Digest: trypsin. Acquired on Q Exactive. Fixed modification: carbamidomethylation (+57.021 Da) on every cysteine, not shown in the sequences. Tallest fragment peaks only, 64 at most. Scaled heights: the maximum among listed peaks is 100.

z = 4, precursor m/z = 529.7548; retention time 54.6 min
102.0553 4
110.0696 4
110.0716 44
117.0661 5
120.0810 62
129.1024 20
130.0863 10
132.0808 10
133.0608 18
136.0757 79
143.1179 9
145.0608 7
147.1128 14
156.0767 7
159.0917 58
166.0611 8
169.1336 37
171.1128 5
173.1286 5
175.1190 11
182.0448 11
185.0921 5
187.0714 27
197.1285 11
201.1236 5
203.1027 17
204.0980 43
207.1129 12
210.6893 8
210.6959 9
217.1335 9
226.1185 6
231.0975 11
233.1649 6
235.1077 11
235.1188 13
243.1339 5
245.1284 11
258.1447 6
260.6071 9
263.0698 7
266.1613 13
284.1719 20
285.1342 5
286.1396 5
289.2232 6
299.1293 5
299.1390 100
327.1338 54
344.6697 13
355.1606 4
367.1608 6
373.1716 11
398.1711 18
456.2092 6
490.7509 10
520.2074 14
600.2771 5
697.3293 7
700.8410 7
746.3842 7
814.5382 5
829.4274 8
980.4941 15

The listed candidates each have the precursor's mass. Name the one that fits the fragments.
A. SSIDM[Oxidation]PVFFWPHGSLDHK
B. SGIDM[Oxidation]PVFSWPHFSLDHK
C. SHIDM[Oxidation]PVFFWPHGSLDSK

Result: B, SGIDM[Oxidation]PVFSWPHFSLDHK. Totals of matched b and y ions: 2 for A, 10 for B and 1 for C.

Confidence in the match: secure, 99%
Matched peaks: 120.0810 is immonium F, 159.0917 is immonium W, 110.0716 is immonium H, 284.1719 is y2, 129.1024 is y1-H2O, 980.4941 is y8, 147.1128 is y1, 520.2074 is b5, 266.1613 is y2-H2O, 373.1716 is b4, 130.0863 is y1-NH3, 490.7509 is y8^2+, 145.0608 is b2, 697.3293 is internal PHFSLD, 700.8410 is y11^2+, 746.3842 is y6, 258.1447 is b3, 456.2092 is b5-CH4SO, 286.1396 is internal GID, 117.0661 is a2, 355.1606 is b4-H2O